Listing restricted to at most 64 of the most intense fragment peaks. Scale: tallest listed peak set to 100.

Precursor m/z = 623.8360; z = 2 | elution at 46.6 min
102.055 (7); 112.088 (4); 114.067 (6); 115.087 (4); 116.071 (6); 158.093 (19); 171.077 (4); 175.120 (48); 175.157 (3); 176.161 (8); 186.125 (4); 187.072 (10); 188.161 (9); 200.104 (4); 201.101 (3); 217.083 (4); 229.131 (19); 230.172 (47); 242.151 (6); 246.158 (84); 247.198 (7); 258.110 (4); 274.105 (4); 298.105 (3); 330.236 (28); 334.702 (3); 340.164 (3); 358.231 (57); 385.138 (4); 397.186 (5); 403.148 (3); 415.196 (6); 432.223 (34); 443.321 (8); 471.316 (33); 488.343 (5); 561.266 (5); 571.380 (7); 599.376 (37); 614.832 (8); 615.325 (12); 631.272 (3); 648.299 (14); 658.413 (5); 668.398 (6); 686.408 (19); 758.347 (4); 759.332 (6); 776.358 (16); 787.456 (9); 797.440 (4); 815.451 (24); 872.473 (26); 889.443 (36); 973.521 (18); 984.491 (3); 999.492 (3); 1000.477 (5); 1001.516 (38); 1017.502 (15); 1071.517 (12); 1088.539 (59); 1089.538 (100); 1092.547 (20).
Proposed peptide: [+229.1629]-QLQSEGEAR (confident, 99%)
Modifications: a TMT 6/10/11-plex tag on the N-terminus | Molecular formula: C48[13C]4H88N15[15N]O19 | Calculated mass: 1245.6516 Da | Error: +4.7 ppm | Observed mass: 1245.657 Da
Annotation: 102.055 Imm-E; 112.088 Imm-R-17; 158.093 y1-17; 175.120 y1; 187.072 int(EG); 217.083 int(SE); 229.131 y2-17; 230.172 whole tag; 242.151 int(LQ); 246.158 y2; 258.110 int(GEA); 274.105 int(SEG); 330.236 a1; 358.231 b1; 403.148 int(SEGE); 415.196 y4-17; 432.223 y4; 443.321 a2; 471.316 b2; 561.266 y5; 571.380 a3; 599.376 b3; 614.832 parent-18^2+; 615.325 parent-17^2+; 631.272 y6-17; 648.299 y6; 658.413 a4; 668.398 b4-18; 686.408 b4; 758.347 y7-18; 759.332 y7-17; 776.358 y7; 787.456 a5; 797.440 b5-18; 815.451 b5; 872.473 b6; 889.443 y8; 973.521 a7; 984.491 b7-17; 1001.516 b7

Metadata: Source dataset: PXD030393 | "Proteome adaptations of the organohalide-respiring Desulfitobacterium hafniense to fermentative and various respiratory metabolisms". Origin (species): Desulfitobacterium hafniense DCB-2. Sample details: strain: DCB-2; material: cells; extract: OFF-Gel peptide fraction; fraction: 02. Enzyme used for proteolysis: trypsin. Instrument and fragmentation method: Orbitrap Fusion Lumos, HCD.